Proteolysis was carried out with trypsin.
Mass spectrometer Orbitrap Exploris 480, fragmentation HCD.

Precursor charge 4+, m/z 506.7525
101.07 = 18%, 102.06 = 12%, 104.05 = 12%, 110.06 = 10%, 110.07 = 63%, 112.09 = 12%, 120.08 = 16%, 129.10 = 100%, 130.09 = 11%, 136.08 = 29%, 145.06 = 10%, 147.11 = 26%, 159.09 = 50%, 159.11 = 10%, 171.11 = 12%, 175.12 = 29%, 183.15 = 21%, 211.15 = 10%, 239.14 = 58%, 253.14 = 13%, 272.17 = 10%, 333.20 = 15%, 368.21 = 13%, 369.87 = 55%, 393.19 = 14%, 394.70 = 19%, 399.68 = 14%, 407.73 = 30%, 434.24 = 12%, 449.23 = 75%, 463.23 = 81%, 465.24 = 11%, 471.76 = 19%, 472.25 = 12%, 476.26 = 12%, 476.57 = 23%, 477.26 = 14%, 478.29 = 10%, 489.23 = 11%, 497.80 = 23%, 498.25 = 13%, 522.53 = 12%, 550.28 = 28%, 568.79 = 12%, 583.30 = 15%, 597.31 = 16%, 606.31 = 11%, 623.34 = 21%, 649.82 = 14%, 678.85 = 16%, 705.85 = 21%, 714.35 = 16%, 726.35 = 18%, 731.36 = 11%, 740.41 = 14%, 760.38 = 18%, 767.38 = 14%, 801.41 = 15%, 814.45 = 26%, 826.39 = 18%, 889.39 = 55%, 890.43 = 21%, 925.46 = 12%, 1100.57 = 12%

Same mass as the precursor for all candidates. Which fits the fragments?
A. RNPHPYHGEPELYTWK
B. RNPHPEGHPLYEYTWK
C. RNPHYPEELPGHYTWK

Choose B, RNPHPEGHPLYEYTWK. Count the b and y ions that match: 9 for A, 15 for B and 9 for C.

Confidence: 99%
Identified fragments: y1 147.11; y2 333.20; y3 434.24; y4 597.31; y5 726.35; y8++ 550.28; y12++ 760.38; b3 368.21; b4++ 253.14; b6 731.36; b7++ 394.70; b8++ 463.23; b11++ 649.82; b12++ 714.35; b12+++ 476.57; y1-H2O 129.10; y1-NH3 130.09; imm E 102.06; imm H 110.07; imm R-NH3 112.09; imm Y 136.08; imm W 159.09